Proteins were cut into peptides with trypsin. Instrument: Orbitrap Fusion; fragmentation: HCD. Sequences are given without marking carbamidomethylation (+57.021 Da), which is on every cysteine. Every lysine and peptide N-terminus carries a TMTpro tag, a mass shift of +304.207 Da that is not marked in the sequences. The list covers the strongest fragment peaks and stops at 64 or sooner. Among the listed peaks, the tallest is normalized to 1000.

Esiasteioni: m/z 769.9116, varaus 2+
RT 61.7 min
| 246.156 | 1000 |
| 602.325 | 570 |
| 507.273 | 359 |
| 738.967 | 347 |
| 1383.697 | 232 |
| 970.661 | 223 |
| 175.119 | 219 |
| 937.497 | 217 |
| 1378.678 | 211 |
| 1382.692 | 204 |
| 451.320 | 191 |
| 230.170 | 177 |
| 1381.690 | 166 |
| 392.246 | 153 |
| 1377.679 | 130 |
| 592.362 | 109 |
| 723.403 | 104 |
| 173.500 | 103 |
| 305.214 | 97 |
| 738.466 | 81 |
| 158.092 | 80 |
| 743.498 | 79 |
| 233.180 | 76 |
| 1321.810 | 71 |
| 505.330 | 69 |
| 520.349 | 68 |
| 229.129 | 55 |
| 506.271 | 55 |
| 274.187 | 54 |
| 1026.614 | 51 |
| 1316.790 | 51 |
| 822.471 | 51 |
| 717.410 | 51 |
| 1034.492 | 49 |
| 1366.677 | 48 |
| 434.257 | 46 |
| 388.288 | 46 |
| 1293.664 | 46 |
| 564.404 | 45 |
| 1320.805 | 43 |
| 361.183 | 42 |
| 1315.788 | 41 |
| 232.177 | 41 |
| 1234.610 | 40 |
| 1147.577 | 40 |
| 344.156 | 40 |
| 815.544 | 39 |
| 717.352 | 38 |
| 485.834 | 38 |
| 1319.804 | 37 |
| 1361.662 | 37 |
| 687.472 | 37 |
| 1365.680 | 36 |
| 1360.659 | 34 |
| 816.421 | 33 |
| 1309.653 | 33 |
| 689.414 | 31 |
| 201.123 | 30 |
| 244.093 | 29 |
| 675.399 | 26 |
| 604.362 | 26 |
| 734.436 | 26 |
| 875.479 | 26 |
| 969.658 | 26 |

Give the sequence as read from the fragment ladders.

Given a precursor m/z of 769.9116 and a charge of 2+, the neutral mass equals 1537.809 Da.

Start at 19.018 (water plus a proton) and follow the y series from the C-terminus:
y1 175.119: +156.101 = R
y2 246.156: +71.037 = A
y3 361.183: +115.027 = D
y5 602.325: +241.142 = a gap that could be L/I + Q
y6 717.352: +115.027 = D
y7 816.421: +99.069 = V
y9 1034.492: +218.071 = a gap that could be A + M(+15.99), or M + S
y10 1147.577: +113.085 = L/I
From the final y ion to the full peptide (MH+): 391.24 = S with the terminal +304.21

b series, N-terminal end first, starting from the mass of a proton (1.007):
b1 392.246: +391.239 = S with the terminal +304.21
b2 505.330: +113.084 = L/I
b3 592.362: +87.032 = S
b4 723.403: +131.041 = M
b5 822.471: +99.068 = V
b6 937.497: +115.026 = D
b ion 1293.664: +356.167 = a gap, not read here
Gap between the last b ion and the whole peptide (MH+, less water): 227.14 = a gap that could be A + R, or L/I + N, or Q + V

Combined: SLSMVD[gap 241.142]DAR. These steps give only the mass of each gap. L stands for leucine or isoleucine, which have the same mass.

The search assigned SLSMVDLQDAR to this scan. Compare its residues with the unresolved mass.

241.142 Da is LQ, whose residues add up to 241.143.
Peptide mass: 1537.809 Da (calculated).

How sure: almost certain
Assigned peaks: 158.092 is y1-NH3, 175.119 is y1, 201.123 is internal LS, 229.129 is y2-NH3, 244.093 is internal QD, 246.156 is y2, 305.214 is intact tag, 344.156 is y3-NH3, 361.183 is y3, 392.246 is b1, 505.330 is b2, 592.362 is b3, 602.325 is y5, 717.352 is y6, 723.403 is b4, 816.421 is y7, 822.471 is b5, 937.497 is b6, 1034.492 is y9, 1147.577 is y10, 1293.664 is b9